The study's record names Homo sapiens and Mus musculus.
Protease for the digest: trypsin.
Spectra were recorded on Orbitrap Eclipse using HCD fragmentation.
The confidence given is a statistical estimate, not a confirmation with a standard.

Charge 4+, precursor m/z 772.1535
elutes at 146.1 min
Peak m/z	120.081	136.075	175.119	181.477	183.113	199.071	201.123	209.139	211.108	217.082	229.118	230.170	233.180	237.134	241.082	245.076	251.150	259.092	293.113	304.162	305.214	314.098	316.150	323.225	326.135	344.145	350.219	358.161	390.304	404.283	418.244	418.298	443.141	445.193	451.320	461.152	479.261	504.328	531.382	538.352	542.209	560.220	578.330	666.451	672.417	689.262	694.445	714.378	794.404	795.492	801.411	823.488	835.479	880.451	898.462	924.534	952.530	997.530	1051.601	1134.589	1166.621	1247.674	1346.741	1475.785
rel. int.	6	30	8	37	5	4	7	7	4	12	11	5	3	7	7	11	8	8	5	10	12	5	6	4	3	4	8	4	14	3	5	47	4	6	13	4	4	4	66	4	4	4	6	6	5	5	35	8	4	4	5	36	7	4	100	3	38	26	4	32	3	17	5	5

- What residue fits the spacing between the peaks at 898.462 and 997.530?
  The observed gap, 99.068, agrees with the residue mass of valine (V), 99.068.

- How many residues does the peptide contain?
  Residue count: 24.

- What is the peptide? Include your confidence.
  [TMTpro]-ILYEEVDESEVEVIHVPSPALEER
Assignment confidence: 99%
Alternatives: -

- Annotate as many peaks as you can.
  y8 at 898.462, b2 at 531.382, b1 at 418.298, b5 at 952.530, b4 at 823.488, b3 at 694.445, y10 at 1134.589, Y immonium at 136.075, y9 at 997.530, y11 at 1247.674, a1 at 390.304, internal ES at 217.082, cleaved tag at 305.214, internal EV at 229.118, internal DE at 245.076, y2 at 304.162, internal VIH at 350.219, y6 at 714.378, internal EE at 259.092, y1 at 175.119, internal IH at 251.150, internal EV-CO at 201.123, internal HV-CO at 209.139, internal EE-H2O at 241.082, internal HV at 237.134, internal ESEV at 445.193, internal SEV at 316.150, a3 at 666.451, y13 at 1475.785, internal YE at 293.113, y12 at 1346.741, y7 at 801.411, b6 at 1051.601, y8-H2O at 880.451, internal EVIH at 479.261, internal ES-H2O at 199.071, a4 at 795.492, internal EEV at 358.161, internal DESE at 461.152, internal EVD at 344.145, internal EV-H2O at 211.108, b7 at 1166.621, a5 at 924.534, internal EVD-H2O at 326.135

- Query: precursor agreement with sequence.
  The error is +0.7 ppm relative to the theoretical m/z of 772.1530.

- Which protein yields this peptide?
  Dipeptidyl peptidase 9 (DPP9, Q86TI2, Homo sapiens), residues 275 to 298 (not unique: other genes encoding it, 1).

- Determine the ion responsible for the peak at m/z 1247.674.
  The ion at m/z 1247.674 is y11, corresponding to the last 11 residues (IHVPSPALEER), charge 1+.

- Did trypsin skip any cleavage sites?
  No.